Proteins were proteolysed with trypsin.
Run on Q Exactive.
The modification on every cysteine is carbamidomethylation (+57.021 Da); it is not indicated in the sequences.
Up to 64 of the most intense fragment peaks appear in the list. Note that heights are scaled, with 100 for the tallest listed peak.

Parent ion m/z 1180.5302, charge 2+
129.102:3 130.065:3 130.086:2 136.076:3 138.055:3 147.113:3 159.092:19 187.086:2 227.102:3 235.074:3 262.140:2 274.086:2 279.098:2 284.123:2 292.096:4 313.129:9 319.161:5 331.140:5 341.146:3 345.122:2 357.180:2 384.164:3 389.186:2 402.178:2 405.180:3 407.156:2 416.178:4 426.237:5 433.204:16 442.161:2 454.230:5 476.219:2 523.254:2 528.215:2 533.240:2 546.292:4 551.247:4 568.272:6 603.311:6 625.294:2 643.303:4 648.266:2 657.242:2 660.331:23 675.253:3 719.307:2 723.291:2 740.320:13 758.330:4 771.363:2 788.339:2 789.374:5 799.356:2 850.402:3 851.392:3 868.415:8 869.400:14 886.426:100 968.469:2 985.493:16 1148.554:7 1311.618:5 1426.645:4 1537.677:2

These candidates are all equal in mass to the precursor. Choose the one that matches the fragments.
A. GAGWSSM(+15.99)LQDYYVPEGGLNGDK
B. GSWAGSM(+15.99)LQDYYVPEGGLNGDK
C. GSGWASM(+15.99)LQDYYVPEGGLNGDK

(B)

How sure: 0.99
Fragment matches: y(1)-H2O at 129.102, y(1)-NH3 at 130.086, Y immonium at 136.076, y(1) at 147.113, W immonium at 159.092, internal-PE at 227.102, internal-SM(+15.99) at 235.074, y(2) at 262.140, internal-GSM(+15.99)-H2O at 274.086, internal-DY at 279.098, internal-PEG at 284.123, internal-GSM(+15.99) at 292.096, b(3)-H2O at 313.129, y(3) at 319.161, b(3) at 331.140, internal-PEGG at 341.146, b(4)-H2O at 384.164, internal-M(+15.99)LQ at 389.186, b(4) at 402.178, internal-GSM(+15.99)L at 405.180, internal-QDY at 407.156, y(4)-NH3 at 416.178, y(4) at 433.204, internal-DYY at 442.161, internal-PEGGL at 454.230, internal-SM(+15.99)LQ at 476.219, internal-YYVP at 523.254, b(6)-H2O at 528.215, y(5) at 546.292, internal-PEGGLN at 568.272, y(6) at 603.311, y(7)-NH3 at 643.303, y(7) at 660.331, b(7)-H2O at 675.253, y(8)-H2O at 771.363, b(8)-H2O at 788.339, y(8) at 789.374, y(9)-H2O at 868.415, y(9)-NH3 at 869.400, y(9) at 886.426, y(10)-NH3 at 968.469, y(10) at 985.493, y(11) at 1148.554, y(12) at 1311.618, y(13) at 1426.645, y(14)-NH3 at 1537.677